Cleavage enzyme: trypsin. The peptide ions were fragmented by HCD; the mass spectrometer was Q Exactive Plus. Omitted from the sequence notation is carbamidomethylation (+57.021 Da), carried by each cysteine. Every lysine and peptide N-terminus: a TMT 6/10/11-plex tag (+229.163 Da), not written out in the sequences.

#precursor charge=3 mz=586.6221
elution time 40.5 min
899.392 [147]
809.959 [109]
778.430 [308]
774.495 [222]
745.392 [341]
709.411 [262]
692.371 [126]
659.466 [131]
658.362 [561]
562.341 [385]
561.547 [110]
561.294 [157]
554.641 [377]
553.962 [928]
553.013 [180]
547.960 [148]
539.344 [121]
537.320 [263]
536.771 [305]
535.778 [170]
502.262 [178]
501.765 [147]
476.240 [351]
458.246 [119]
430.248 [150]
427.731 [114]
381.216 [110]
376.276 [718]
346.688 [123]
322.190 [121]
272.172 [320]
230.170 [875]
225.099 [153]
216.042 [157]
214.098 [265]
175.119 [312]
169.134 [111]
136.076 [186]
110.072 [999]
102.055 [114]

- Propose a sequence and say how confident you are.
  * AEIDSHS[+79.9663]FGEK: very high

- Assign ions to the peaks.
  102.055 imm(E), 110.072 imm(H), 225.099 internal-SH, 230.170 intact tag, 376.276 y1, 430.248 b2, 458.246 y6-H3PO4++, 476.240 b7-H3PO4++, 501.765 y7-H3PO4++, 502.262 y7-H3PO4++ isotope, 553.962 p-H3PO4+++, 562.341 y3, 658.362 b4, 709.411 y4, 745.392 b5, 778.430 y5-H3PO4

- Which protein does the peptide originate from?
  BCL2/adenovirus E1B 19 kDa protein-interacting protein 3 (Bnip3, O55003), residues 73 to 83.

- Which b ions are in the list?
  b2, b4 and b5.

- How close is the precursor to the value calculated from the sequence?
  Calculated m/z: 586.6219; error: +0.3 ppm.

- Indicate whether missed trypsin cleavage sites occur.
  Missed cleavages: none.